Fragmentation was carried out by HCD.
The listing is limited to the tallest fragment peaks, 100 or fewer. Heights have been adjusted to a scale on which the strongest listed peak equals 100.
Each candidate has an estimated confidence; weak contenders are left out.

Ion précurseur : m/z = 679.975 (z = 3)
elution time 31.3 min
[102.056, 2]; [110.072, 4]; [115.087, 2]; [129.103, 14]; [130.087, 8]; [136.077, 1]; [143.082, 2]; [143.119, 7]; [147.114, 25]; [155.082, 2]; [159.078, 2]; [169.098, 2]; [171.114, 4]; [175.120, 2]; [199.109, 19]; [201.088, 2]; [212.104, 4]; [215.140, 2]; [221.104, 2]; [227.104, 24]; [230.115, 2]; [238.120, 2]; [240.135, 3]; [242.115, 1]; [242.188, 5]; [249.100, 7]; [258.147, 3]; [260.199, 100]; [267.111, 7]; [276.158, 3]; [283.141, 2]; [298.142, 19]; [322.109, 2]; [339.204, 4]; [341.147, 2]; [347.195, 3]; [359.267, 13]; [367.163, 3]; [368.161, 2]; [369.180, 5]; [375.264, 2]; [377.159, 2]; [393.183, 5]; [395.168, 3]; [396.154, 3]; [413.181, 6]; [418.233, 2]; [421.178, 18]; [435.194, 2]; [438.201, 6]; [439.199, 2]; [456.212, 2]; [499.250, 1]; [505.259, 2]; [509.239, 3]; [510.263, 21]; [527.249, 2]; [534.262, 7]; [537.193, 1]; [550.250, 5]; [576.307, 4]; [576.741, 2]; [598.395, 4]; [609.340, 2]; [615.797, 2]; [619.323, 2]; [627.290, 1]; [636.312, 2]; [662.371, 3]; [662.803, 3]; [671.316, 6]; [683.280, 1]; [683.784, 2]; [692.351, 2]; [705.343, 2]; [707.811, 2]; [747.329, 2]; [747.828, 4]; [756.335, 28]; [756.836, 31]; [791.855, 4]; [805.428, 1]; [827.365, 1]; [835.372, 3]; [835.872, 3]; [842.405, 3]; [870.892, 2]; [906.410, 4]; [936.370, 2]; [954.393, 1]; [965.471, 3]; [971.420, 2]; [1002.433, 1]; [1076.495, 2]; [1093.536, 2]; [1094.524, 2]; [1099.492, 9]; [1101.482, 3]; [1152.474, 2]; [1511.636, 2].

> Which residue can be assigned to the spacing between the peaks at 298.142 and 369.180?
The gap amounts to 71.038; the matching residue is alanine (A) at residue mass 71.037.

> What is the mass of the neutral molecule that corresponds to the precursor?
Subtract 1.00728 from the m/z and multiply the result by 3: 2036.903 Da.

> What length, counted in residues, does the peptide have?
21 residues.

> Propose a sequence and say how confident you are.
PEAASAPGSGNPC(cam)HEASAAQ(deam)K - 0.99

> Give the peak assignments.
immonium E 102.056
immonium H 110.072
y1-H2O 129.103
y1-NH3 130.087
y1 147.114
a2 199.109
int AAS-H2O 212.104
b2 227.104
int AAS 230.115
int PGS 242.115
y2-H2O 258.147
y2 276.158
b3 298.142
y3 347.195
b4 369.180
int PGSGN 413.181
y4 418.233
b5-H2O 438.201
b5 456.212
b6-H2O 509.239
b6 527.249
y10^2+ 550.250
y6 576.307
y7 705.343
y14^2+ 707.811
y15-H2O^2+ 747.329
y15-NH3^2+ 747.828
y15^2+ 756.335
y15^2+ 13C 756.836
y16^2+ 791.855
y17^2+ 835.372
y17^2+ 13C 835.872
y8 842.405
y18^2+ 870.892
y19^2+ 906.410
y9 1002.433
y10 1099.492

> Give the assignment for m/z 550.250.
That peak, m/z 550.250, is y10^2+: the last 10 residues (PCHEASAAQK), charge 2+.

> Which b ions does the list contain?
b2, b3, b4, b5 and b6.

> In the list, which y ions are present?
y1, y2, y3, y4, y6, y7, y8, y9, y10, y14, y15, y16, y17, y18 and y19.